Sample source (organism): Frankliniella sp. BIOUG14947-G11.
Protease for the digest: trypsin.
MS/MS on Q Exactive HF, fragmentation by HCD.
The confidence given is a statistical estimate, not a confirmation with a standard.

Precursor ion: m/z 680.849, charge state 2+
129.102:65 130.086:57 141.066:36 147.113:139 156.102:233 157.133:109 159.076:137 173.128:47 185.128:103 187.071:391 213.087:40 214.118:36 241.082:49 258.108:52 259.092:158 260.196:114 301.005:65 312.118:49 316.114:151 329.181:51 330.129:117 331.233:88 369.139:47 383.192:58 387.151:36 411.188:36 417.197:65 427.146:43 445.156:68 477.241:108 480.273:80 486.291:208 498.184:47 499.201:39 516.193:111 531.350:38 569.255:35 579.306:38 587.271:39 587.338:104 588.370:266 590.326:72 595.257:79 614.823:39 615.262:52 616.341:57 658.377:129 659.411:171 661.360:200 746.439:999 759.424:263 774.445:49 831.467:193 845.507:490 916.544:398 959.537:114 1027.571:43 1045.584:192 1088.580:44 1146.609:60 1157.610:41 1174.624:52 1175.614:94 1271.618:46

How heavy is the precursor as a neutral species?
With 1.00728 as the proton mass, (m/z − 1.00728) × 2 = 1359.683 Da.

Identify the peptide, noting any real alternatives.
GEEEAVSAGK(+72.02)ALK (fairly confident)

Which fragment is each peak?
y1-H2O (129.10), y1-NH3 (130.09), y1 (147.11), int AL-CO (157.13), a2 (159.08), int AL (185.13), b2 (187.07), int EE-H2O (241.08), int EE (259.09), y2 (260.20), int EEA-H2O (312.12), b3 (316.11), int AGK(+72.02) (329.18), int EEA (330.13), y3 (331.23), b4-H2O (427.15), b4 (445.16), b5-H2O (498.18), b5 (516.19), y4 (531.35), y11-NH3++ (579.31), y5 (588.37), b6 (615.26), y6 (659.41), y7 (746.44), y8 (845.51), y9 (916.54), y10-H2O (1027.57), y10 (1045.58), y11-NH3 (1157.61), y11 (1174.62)

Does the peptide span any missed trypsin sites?
It has none.

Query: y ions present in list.
y1, y2, y3, y4, y5, y6, y7, y8, y9, y10 and y11.